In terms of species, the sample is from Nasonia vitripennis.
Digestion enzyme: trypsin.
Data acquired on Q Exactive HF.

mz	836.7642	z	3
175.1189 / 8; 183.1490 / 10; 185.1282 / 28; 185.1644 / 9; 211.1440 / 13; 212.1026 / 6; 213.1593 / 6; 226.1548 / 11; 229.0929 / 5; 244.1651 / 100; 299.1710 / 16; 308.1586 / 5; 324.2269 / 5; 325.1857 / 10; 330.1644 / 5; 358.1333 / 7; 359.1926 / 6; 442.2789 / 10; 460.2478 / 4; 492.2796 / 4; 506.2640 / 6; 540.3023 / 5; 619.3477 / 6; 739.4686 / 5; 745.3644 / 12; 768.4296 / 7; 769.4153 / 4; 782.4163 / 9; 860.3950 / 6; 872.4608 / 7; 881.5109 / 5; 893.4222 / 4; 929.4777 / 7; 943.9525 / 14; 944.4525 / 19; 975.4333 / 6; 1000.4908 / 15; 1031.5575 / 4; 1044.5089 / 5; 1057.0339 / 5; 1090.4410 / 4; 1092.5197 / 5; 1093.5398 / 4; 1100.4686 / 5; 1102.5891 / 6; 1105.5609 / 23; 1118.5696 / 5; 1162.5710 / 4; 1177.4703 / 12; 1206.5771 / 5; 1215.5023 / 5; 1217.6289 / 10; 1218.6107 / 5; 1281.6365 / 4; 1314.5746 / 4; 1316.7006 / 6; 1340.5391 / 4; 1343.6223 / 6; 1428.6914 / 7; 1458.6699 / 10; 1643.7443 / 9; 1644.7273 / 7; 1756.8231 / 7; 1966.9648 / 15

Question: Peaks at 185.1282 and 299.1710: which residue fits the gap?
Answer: The step is 114.0428; asparagine (N) has residue mass 114.0429 and matches it.

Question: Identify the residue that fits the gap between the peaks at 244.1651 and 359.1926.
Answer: A gap of 115.0275 fits aspartate (D), residue mass 115.0269.

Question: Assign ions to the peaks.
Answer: 244.1651 (y_2) | 359.1926 (y_3) | 506.2640 (y_4) | 619.3477 (y_5) | 782.4163 (y_6) | 929.4777 (y_7) | 1206.5771 (y_9) | 1343.6223 (y_10) | 1458.6699 (y_11) | 893.4222 (y_14 2+) | 943.9525 (y_15 2+) | 1000.4908 (y_16 2+) | 1057.0339 (y_17 2+) | 1105.5609 (y_18 2+) | 1162.5710 (y_19 2+) | 185.1282 (b_2) | 299.1710 (b_3) | 226.1548 (y_2-H2O) | 492.2796 (b_5-NH3) | 183.1490 (internal-PL-CO) | 185.1644 (internal-LV-CO) | 211.1440 (internal-PL) | 212.1026 (internal-NP) | 213.1593 (internal-LV) | 324.2269 (internal-PLL) | 325.1857 (internal-NPL) | 330.1644 (internal-LTD) | 540.3023 (internal-PLLTD) | 944.4525 (y_15 2+ iso1)

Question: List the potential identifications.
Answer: LANPLLTDLVDHNYFYLFDPK (confidence 99%)